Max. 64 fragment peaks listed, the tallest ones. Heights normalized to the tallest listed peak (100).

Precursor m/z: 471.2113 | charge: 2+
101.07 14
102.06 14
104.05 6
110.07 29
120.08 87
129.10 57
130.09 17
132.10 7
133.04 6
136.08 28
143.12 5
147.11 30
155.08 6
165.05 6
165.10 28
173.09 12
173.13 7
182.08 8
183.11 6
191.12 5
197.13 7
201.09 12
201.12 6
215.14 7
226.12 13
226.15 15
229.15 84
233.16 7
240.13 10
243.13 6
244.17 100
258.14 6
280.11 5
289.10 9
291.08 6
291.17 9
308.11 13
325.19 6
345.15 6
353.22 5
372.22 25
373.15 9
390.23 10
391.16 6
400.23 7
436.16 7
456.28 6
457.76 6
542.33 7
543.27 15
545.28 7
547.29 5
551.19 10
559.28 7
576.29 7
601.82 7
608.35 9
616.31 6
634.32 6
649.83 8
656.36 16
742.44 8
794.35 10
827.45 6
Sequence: FC[Carbamidomethyl]QFDPK [98%]
PTMs: carbamidomethylation on C2
Formula: C43H60N10O12S
Calculated mass: 940.4113 Da
Precursor mass error: -3.4 ppm
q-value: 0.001
Protein match: 2-oxoglutarate dehydrogenase-like, mitochondrial (OGDHL, Q9ULD0)
Protein positions: 317-323
Organism: Homo sapiens
Precursor neutral mass: 940.408 Da
Interpreted peaks: 147.11 -> y1 | 244.17 -> y2 | 634.32 -> y5 | 794.35 -> y6 | 308.11 -> b2 | 436.16 -> b3 | 129.10 -> y1-H2O | 130.09 -> y1-NH3 | 226.15 -> y2-H2O | 616.31 -> y5-H2O | 280.11 -> a2 | 391.16 -> internal QFD | 551.19 -> internal C[Carbamidomethyl]QFD | 101.07 -> imm. Q | 120.08 -> imm. F | 133.04 -> imm. C(cam)

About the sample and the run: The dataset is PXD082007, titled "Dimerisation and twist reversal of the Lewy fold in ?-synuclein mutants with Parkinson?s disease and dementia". The sample derives from Homo sapiens. Conditions of this sample: material: brain; extract: sarkosyl-insoluble fraction; method: label-free LC-MS/MS, Q Exactive Plus. The proteins had been digested by trypsin. Spectra were acquired by HCD fragmentation.